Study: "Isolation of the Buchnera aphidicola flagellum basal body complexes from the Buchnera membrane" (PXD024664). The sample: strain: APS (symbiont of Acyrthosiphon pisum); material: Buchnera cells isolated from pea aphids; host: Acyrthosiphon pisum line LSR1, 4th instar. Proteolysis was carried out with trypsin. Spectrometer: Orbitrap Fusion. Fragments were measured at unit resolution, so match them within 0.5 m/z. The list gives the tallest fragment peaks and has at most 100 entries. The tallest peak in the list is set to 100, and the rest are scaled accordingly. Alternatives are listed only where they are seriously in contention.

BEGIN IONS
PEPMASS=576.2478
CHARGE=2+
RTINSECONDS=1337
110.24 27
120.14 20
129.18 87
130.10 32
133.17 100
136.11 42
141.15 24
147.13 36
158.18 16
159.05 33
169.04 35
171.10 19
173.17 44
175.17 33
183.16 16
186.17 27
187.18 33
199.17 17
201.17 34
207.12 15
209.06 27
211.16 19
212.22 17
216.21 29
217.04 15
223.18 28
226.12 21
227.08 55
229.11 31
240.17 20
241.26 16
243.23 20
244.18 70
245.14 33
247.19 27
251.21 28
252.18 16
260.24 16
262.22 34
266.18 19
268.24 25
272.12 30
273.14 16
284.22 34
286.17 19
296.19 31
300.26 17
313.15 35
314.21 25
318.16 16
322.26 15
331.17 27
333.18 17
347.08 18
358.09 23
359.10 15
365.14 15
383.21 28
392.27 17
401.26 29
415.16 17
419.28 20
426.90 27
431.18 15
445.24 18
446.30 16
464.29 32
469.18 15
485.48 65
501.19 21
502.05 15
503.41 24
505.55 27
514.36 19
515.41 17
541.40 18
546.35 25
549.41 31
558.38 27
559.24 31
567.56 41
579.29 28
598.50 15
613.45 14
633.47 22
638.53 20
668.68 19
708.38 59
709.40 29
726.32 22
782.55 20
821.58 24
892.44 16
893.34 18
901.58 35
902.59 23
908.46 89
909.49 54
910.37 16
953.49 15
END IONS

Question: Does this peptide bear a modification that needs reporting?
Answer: None.

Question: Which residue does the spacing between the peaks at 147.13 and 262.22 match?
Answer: Subtraction gives 115.09, which matches the residue mass of aspartate (D) (115.03).

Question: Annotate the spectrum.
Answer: y1-H2O 129.18 | y1 147.13 | a2 216.21 | b2-H2O 226.12 | b2-NH3 227.08 | b2 244.18 | y2 262.22 | b3-H2O 313.15 | b3 331.17 | y3 333.18 | y4 464.29 | parent-H2O²⁺ 567.56 | y5 579.29 | y6 708.38 | y6 iso1 709.40 | y7 821.58 | y8 908.46 | y8 iso1 909.49

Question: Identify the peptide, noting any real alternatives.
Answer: DQSIEDMADK
Estimated probability: 99%

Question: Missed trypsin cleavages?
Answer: None.

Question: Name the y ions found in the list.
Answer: y1, y2, y3, y4, y5, y6, y7 and y8.

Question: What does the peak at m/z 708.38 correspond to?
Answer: m/z 708.38 is due to y6, that is, the last 6 residues (EDMADK), charge 1+.